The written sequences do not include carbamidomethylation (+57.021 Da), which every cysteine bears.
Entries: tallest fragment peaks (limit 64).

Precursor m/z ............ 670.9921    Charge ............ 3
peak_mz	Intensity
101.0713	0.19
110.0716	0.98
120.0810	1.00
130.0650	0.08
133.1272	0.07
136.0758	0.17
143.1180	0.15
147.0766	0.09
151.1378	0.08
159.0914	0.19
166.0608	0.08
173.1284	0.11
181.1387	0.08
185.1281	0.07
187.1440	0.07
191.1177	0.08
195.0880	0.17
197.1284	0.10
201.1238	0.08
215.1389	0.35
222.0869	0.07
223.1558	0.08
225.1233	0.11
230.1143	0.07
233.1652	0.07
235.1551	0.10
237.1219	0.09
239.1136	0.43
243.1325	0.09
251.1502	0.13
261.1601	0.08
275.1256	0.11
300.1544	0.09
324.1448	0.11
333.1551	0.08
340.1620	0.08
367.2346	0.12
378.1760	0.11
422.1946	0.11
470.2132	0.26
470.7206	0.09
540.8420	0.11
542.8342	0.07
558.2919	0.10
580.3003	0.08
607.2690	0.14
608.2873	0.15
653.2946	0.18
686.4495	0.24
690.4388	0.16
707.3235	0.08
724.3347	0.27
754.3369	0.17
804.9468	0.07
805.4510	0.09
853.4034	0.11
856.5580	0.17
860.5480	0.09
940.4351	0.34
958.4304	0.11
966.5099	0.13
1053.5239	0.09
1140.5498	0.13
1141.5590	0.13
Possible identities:
- THTQGQAFSLSVFHHWQ (confidence 0.99)
Formula: C92H127N27O25; Theoretical neutral mass: 2009.9496 Da; Mass error: +2.4 ppm; Explained intensity: 56%; Backbone bonds with an ion: 13 of 16; Source protein: 116 kDa U5 small nuclear ribonucleoprotein component (EFTUD2, Q15029); Species: Homo sapiens; Neutral mass: 2009.954 Da; Stretches of unproven order: T1-H2, Q4-Q6
Annotated peaks:
- immonium Q, 101.0713
- immonium H, 110.0716
- immonium F, 120.0810
- y1+, 147.0766
- immonium W, 159.0914
- int(SL-CO), 173.1284
- int(SL), 201.1238
- int(TQ), 230.1143
- b2+, 239.1136
- int(HH), 275.1256
- int(HW), 324.1448
- y2+, 333.1551
- b3+, 340.1620
- y3+, 470.2132
- y7++, 470.7206
- y4+, 607.2690
- b6+, 653.2946
- b7+, 724.3347
- y5+, 754.3369
- y6+, 853.4034
- y7+, 940.4351
- b9+, 958.4304
- y8+, 1053.5239
- y9+, 1140.5498
- y9+ M+1, 1141.5590

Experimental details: The biological source of the sample is Homo sapiens. The sample: material: cultured cells; method: SILAC triplex (light, medium, heavy), Q Exactive HCD DDA; mixed cell types: embryonic stem cells, embryonic stem cell-derived MSC, bone marrow-derived MSC; extract: chromatin-bound protein fraction; fraction: 8. MS2 fragmentation method: HCD.